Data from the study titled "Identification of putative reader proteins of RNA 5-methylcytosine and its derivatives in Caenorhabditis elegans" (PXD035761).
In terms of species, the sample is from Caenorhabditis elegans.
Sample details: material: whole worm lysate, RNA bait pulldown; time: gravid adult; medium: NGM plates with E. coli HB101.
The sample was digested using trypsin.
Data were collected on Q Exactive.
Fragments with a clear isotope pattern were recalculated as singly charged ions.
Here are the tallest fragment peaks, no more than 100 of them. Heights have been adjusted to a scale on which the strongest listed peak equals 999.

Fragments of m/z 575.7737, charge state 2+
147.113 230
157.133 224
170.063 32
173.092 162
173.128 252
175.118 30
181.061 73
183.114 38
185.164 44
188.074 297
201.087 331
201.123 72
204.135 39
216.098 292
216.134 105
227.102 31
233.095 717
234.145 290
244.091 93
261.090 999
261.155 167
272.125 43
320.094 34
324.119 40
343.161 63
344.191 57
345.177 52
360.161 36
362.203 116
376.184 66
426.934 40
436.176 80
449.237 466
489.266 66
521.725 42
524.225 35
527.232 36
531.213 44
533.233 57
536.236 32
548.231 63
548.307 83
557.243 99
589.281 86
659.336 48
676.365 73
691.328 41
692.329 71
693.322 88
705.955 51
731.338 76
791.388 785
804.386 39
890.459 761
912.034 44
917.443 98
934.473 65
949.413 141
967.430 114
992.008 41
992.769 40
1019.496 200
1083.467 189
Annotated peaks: y1 at 147.113, int(SGA) at 216.098, y2-H2O at 216.134, a2 at 233.095, y2 at 234.145, int(DQ) at 244.091, b2 at 261.090, int(VDQ) at 343.161, y4-H2O at 344.191, y4-NH3 at 345.177, b3 at 360.161, y4 at 362.203, y5 at 449.237, y6 at 548.307, y7-NH3 at 659.336, y7 at 676.365, y8 at 791.388, y9 at 890.459, y10 at 1019.496
Candidate sequences:
* MEVDQVSGASK | 99%
Calculated mass: 1149.5336 Da; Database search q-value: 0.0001; Protein match: Twitchin (unc-22, Q23551); Residues: 289-299; Species: Caenorhabditis elegans